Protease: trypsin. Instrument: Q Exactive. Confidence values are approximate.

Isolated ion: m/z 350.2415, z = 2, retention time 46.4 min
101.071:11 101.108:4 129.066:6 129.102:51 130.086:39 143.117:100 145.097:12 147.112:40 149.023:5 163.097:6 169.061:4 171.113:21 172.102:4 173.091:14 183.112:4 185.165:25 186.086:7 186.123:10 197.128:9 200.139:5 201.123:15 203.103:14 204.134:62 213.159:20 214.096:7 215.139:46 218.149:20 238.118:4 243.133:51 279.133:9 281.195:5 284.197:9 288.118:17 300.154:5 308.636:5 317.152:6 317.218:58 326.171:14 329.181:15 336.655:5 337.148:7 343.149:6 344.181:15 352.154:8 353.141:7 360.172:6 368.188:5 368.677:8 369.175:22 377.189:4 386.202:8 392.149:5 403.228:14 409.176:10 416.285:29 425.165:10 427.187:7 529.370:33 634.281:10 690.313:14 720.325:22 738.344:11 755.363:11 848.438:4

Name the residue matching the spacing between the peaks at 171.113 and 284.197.
The step is 113.084; leucine or isoleucine (L/I) has residue mass 113.084 and matches it.

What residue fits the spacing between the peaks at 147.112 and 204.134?
The separation is 57.022, consistent with glycine (G) at residue mass 57.021.

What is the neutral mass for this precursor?
Neutral mass = 2 × (m/z − 1.00728) = 698.468 Da.

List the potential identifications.
GLLVIGK, 98%

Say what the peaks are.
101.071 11 unassigned
101.108 4 imm. K
129.066 6 unassigned
129.102 51 y1-H2O
130.086 39 y1-NH3
143.117 100 a2
145.097 12 unassigned
147.112 40 y1
149.023 5 unassigned
163.097 6 unassigned
169.061 4 unassigned
171.113 21 b2
172.102 4 unassigned
173.091 14 unassigned
183.112 4 unassigned
185.165 25 unassigned
186.086 7 unassigned
186.123 10 y2-H2O
197.128 9 unassigned
200.139 5 unassigned
201.123 15 unassigned
203.103 14 unassigned
204.134 62 y2
213.159 20 unassigned
214.096 7 unassigned
215.139 46 unassigned
218.149 20 unassigned
238.118 4 unassigned
243.133 51 unassigned
279.133 9 unassigned
281.195 5 unassigned
284.197 9 b3
288.118 17 unassigned
300.154 5 unassigned
308.636 5 unassigned
317.152 6 unassigned
317.218 58 y3
326.171 14 unassigned
329.181 15 unassigned
336.655 5 unassigned
337.148 7 unassigned
343.149 6 unassigned
344.181 15 unassigned
352.154 8 unassigned
353.141 7 unassigned
360.172 6 unassigned
368.188 5 unassigned
368.677 8 unassigned
369.175 22 unassigned
377.189 4 unassigned
386.202 8 unassigned
392.149 5 unassigned
403.228 14 unassigned
409.176 10 unassigned
416.285 29 y4
425.165 10 unassigned
427.187 7 unassigned
529.370 33 y5
634.281 10 unassigned
690.313 14 unassigned
720.325 22 unassigned
738.344 11 unassigned
755.363 11 unassigned
848.438 4 unassigned

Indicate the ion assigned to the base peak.
The peak at m/z 143.117 is assigned to a2, which represents the first 2 residues (GL), charge 1+, minus CO.

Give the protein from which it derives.
FeS assembly protein SufB (HMPREF9195_01180, A0AA87TEZ7, Treponema medium), residues 375 to 381.

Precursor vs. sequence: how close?
The error is -0.9 ppm, given a calculated m/z of 350.2418.

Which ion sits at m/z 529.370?
m/z 529.370 = y5; the last 5 residues (LVIGK), charge 1+.